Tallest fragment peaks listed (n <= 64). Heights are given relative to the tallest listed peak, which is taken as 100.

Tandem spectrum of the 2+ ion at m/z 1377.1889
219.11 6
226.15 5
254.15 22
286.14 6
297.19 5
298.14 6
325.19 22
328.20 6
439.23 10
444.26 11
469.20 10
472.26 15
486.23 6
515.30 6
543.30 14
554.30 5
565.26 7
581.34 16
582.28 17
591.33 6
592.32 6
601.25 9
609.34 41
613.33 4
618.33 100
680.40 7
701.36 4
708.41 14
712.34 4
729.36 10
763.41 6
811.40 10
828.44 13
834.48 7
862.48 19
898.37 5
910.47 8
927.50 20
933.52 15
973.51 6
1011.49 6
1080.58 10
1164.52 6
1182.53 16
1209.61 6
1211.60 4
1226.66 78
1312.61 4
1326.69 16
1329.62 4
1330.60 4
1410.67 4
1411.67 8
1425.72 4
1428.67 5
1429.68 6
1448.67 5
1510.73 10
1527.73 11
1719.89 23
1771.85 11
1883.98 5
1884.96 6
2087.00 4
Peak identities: 618.33 is y7, 973.51 is y11, 1226.66 is y14, 286.14 is b3, 601.25 is b6, 898.37 is b9, 1182.53 is b12, 1428.67 is b14, 1527.73 is b15, 1164.52 is b12-H2O, 254.15 is VPG internal, 298.14 is AEP internal, 325.19 is GLPG internal, 439.23 is PGVGQ internal, 469.20 is PEAGN internal, 472.26 is PGVAF internal, 1429.68 is b14 isotope
Proposed peptides:
1) DLGDAEPEAGNLFVVPGVGQGLPGVAFAG (prob. 90%)
Modifications: none
Monoisotopic mass: 2752.3708 Da
Precursor mass error: -2.7 ppm
Backbone bonds with an ion: 8 of 28
Protein: L-arabinolactonase (araB1, A0ABY3ZAB3)
Position in protein: 252-280
Neutral mass: 2752.363 Da

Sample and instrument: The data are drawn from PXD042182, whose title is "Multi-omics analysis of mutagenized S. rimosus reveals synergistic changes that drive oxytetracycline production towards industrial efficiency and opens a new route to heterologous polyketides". The origin of the sample is Streptomyces rimosus subsp. rimosus. Conditions of this sample: material: cells. Proteins were cut into peptides with trypsin. The experiment used Q Exactive HF as its mass spectrometer. These are deconvoluted peaks, so an ion of higher charge, the precursor included, can appear at its 1+ m/z.